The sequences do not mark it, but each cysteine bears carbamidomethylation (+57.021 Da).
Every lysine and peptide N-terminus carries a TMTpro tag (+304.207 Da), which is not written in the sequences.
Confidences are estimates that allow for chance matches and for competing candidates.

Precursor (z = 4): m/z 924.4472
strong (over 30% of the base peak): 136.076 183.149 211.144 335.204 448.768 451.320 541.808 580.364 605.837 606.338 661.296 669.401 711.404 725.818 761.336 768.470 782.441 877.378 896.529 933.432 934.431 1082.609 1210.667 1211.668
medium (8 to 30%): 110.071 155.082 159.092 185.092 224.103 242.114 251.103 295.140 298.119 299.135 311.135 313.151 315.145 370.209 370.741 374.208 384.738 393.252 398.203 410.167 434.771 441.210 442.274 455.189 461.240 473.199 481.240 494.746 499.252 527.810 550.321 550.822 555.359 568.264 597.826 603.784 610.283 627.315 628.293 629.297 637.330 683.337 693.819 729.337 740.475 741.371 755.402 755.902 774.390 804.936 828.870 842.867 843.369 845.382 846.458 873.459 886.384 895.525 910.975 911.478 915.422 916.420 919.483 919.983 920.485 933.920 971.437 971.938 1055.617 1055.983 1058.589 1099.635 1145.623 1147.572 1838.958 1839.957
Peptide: NSMHVDM[Oxidation]ADEAYSIGPAPSQQSYLAMEK
Conf.: confident, 99%
Other possibilities: none in contention
Chemical formula: C146[13C]14H250N36[15N]4O53S3; Theoretical neutral mass: 3693.7610 Da; Precursor error: -0.4 ppm; Matched intensity: 33%; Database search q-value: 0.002; Protein: Methylcrotonoyl-CoA carboxylase subunit alpha, mitochondrial (Mccc1, Q99MR8); Organism: Mus musculus; Observed mass: 3693.760 Da
Fragment matches:
136.076 Imm-Y
761.336 b11^2
782.441 y4
877.378 b13-H2O^2
711.404 y3
725.818 b10^2
580.364 y2
451.320 y1
661.296 b9^2
843.369 b12^2 13C
895.525 y5
842.867 b12^2
886.384 b13^2
971.938 b15^2 13C
441.210 internal-PSQQ
933.920 b14-H2O^2
481.240 internal-PAPSQ
313.151 internal-PSQ
568.264 b7^2
873.459 b5
1145.623 y7
971.437 b15^2
603.784 b8^2
295.140 internal-PSQ-H2O
774.390 b4
637.330 b3
1058.589 y6
494.746 b6^2
110.071 Imm-H

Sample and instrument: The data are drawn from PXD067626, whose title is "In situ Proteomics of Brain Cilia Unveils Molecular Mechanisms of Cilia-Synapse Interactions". The sample under study is from Mus musculus. Cleaved with trypsin. The spectra were recorded with HCD fragmentation.